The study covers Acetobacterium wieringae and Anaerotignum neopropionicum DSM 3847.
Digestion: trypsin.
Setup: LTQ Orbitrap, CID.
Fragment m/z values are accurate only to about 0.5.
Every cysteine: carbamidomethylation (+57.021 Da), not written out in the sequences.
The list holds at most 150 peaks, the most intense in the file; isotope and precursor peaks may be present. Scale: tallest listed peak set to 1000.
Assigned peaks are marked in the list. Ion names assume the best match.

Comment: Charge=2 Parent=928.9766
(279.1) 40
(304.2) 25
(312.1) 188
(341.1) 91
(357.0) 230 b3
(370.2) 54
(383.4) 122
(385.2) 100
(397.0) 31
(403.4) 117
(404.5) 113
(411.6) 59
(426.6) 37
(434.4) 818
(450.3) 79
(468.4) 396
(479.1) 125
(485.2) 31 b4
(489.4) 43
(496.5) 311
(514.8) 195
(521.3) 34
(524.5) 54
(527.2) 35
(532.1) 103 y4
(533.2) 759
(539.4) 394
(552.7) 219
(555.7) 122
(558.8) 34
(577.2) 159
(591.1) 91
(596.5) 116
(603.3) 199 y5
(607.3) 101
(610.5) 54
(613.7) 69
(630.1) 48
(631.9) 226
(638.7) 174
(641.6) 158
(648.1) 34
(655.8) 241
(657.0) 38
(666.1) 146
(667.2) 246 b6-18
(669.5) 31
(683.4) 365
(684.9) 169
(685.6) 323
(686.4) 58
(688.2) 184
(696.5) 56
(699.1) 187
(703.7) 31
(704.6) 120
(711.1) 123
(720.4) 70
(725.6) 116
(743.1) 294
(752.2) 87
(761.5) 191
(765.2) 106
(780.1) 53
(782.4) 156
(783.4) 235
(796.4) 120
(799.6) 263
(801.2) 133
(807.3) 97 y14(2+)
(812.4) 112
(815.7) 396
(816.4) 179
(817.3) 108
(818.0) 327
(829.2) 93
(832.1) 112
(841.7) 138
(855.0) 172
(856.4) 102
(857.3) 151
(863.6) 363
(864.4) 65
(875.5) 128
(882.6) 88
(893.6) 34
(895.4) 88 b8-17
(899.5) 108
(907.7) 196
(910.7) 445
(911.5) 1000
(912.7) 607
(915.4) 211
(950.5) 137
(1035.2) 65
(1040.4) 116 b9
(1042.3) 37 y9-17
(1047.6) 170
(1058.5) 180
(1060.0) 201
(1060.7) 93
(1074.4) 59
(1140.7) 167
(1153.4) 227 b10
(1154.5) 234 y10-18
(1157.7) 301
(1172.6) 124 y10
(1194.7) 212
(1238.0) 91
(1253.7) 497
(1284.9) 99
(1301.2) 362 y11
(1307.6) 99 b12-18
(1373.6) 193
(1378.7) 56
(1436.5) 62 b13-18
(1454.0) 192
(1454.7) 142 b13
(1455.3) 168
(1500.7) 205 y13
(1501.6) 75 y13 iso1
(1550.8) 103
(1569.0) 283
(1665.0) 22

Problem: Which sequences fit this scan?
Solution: NEIQAEINQLTAEIDR
Assignment confidence: 99%
Also possible: none